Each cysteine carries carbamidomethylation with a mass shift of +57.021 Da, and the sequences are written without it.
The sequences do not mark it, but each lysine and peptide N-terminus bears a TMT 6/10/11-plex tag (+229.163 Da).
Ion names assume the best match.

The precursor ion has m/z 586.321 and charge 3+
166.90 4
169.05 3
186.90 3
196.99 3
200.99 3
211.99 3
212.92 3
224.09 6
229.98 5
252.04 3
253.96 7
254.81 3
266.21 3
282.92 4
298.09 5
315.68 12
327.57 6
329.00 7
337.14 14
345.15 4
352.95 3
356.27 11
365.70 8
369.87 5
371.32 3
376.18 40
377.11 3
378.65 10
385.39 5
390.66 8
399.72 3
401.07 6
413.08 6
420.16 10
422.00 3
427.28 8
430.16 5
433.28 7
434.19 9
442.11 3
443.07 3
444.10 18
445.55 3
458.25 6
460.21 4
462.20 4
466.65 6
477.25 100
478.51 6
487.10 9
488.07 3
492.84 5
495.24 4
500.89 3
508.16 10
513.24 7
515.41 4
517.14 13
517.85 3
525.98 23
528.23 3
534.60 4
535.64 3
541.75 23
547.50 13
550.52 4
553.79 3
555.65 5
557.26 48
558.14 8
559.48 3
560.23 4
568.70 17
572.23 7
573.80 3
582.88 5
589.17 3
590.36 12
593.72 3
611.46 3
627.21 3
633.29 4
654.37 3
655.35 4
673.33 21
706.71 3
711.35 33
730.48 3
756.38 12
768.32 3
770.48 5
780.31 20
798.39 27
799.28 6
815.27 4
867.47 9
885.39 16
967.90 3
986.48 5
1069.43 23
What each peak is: y1 +K = 376.18, y2 +T = 477.25, y3 +L = 590.36, b2 +VD = 444.10, b3 +L = 557.26, b4 +P = 654.37, b5 +G = 711.35, b5++ = 356.27, b6 +S = 798.39, b7 +S = 885.39, b8 +T = 986.48, y4-H3PO4 = 673.33, y4-H3PO4++ = 337.14, b6-H2O++ = 390.66, b7-H2O = 867.47, b7-H2O++ = 434.19, b9-H3PO4 = 1069.43, y1 isotope = 377.11, b3 isotope = 558.14, b6 isotope = 799.28
Suggested sequence: VDLPGSSTT(+79.97)LTK (very likely, 85%); else VDLPGSST(+79.97)TLTK (long shot, 5%)
Positional isomers that this scan does not fully resolve.
PTMs: phosphorylation on T9
Chemical formula: C68[13C]8H132N15[15N]2O27P
Intensity explained: 48%
Protein's organism: Homo sapiens
Precursor neutral mass: 1755.941 Da

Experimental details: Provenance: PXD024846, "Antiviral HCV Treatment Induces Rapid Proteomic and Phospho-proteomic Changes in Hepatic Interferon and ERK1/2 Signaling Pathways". The sample was obtained from Homo sapiens. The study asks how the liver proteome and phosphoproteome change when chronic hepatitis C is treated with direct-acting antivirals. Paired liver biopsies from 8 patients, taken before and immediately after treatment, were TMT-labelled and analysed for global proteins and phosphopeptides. Sample conditions: material: liver biopsy; clinical group: chronic hepatitis C virus infection; treatment: before and after direct-acting antiviral therapy mixed in TMT plex. Run on Orbitrap Fusion. MS2 resolution: low (0.5 m/z tolerance).